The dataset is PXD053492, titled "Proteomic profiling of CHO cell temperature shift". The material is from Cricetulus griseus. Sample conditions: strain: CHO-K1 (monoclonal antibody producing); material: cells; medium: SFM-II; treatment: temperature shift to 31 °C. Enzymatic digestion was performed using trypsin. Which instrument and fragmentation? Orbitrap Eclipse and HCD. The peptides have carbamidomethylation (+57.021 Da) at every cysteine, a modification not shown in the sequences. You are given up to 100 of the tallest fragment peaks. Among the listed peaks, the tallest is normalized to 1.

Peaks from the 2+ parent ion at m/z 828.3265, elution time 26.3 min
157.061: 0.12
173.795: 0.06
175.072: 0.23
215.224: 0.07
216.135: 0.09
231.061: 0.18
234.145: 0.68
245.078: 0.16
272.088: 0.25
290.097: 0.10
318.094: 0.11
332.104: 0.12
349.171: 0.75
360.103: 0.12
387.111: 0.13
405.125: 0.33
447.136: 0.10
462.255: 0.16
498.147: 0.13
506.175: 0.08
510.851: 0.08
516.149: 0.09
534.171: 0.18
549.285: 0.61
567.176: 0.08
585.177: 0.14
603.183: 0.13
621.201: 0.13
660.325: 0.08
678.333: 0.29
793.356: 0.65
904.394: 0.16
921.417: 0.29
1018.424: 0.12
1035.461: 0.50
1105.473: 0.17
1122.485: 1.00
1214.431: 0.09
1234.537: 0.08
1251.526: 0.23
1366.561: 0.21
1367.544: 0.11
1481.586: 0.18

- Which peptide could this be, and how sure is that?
  1. SSDDESNQDESIDSK: 0.99

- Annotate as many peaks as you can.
  1122.485 [y10], 349.171 [y3], 234.145 [y2], 793.356 [y7], 549.285 [y5], 1035.461 [y9], 405.125 [b4], 678.333 [y6], 921.417 [y8], 272.088 [b3-H2O], 1251.526 [y11], 175.072 [b2], 1366.561 [y12], 231.061 [internal DD], 534.171 [b5], 1481.586 [y13], 1105.473 [y10-NH3], 245.078 [internal DE], 462.255 [y4], 904.394 [y8-NH3], 603.183 [b6-H2O], 621.201 [b6], 387.111 [b4-H2O], 157.061 [b2-H2O], 360.103 [internal DDE], 1018.424 [y9-NH3], 318.094 [internal SDD], 447.136 [internal SDDE], 290.097 [b3], 216.135 [y2-H2O], 516.149 [b5-H2O], 660.325 [y6-H2O], 506.175 [a5]

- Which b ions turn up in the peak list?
  b2, b3, b4, b5 and b6.

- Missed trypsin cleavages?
  Count: 0.

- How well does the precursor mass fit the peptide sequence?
  Compared with the calculated m/z (828.3294), the error amounts to -3.5 ppm.